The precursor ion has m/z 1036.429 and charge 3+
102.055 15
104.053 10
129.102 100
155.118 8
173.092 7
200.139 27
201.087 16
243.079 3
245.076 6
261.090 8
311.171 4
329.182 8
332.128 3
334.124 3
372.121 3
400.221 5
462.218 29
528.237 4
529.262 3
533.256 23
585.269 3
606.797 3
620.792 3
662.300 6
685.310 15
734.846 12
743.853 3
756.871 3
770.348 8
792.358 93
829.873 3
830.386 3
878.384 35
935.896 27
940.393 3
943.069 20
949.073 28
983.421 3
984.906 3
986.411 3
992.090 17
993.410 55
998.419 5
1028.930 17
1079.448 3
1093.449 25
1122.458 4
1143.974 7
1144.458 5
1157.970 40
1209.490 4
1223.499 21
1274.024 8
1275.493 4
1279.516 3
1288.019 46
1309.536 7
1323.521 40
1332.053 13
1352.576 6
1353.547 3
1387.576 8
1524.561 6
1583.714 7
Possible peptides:
* [Gln->pyro-Glu]-QMERLERENAEVDGDDDAEEMEAKAED | secure
Molecular formula: C122H191N35O56S2
Share of listed intensity explained: 70%
Cleavages seen: 18 of 26
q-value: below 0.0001
Protein's organism: Homo sapiens
Neutral mass: 3106.265 Da
Order not fixed by the main ion series: Q1-M2, R4-E6, R7-N9, G14-D15, A25-D27
Peak identities:
- imm(E), 102.055
- imm(M), 104.053
- AE-CO internal, 173.092
- AK internal, 200.139
- AE internal, 201.087
- b2, 243.079
- y2-H2O, 245.076
- ME internal, 261.090
- EAK-H2O internal, 311.171
- EAK internal, 329.182
- MEA internal, 332.128
- y3, 334.124
- b3, 372.121
- EAKA internal, 400.221
- y4, 462.218
- y5, 533.256
- b9++, 585.269
- b10++, 620.792
- y6, 662.300
- b11++, 685.310
- b12++, 734.846
- b6, 770.348
- b13++, 792.358
- b15++, 878.384
- b16++, 935.896
- b17++, 993.410
- b18++, 1028.930
- b19++, 1093.449
- y10, 1122.458
- b20++, 1157.970
- b21++, 1223.499
- b22++, 1288.019
- b23++, 1323.521
- b11-NH3, 1352.576
- b24++, 1387.576
- y14, 1524.561
- b13, 1583.714

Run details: Material from Homo sapiens was analysed. The protein sample was treated with trypsin for digestion. Acquisition: HCD on Orbitrap Exploris 240.